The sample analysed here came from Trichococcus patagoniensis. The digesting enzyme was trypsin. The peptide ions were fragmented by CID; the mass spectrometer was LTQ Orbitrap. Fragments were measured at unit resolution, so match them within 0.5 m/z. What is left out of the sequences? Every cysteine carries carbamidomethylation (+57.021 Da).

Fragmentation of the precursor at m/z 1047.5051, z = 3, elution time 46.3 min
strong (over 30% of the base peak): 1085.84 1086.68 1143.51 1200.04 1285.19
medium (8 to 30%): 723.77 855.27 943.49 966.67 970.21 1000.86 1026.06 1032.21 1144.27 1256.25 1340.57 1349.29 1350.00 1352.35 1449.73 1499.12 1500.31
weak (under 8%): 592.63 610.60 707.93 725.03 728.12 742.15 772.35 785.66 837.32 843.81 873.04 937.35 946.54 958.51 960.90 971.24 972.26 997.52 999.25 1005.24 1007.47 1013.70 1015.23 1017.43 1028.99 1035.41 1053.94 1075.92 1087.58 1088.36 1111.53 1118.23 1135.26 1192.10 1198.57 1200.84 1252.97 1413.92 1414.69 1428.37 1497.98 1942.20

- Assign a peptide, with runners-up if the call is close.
  - ELAEEGLLDGLDAEAAEANYIHAAVHGM[Oxidation]SK, 99%

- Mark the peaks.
  1200.04: y23^2 | 1143.51: y22^2 | 1085.84: y21^2 or b21-H2O^2 | 1285.19: y25^2 | 1000.86: y19^2 | 1340.57: y26-H2O^2 | 1449.73: y28^2 | 1350.00: y26^2 | 943.49: y18^2 or y27^3 | 855.27: b8 or b17-H2O^2 | 1352.35: b26^2 | 970.21: b28^3 or b9 | 1414.69: y13 | 1028.99: b20-H2O^2 | 707.93: y13^2 | 772.35: y14^2 | 1198.57: b23^2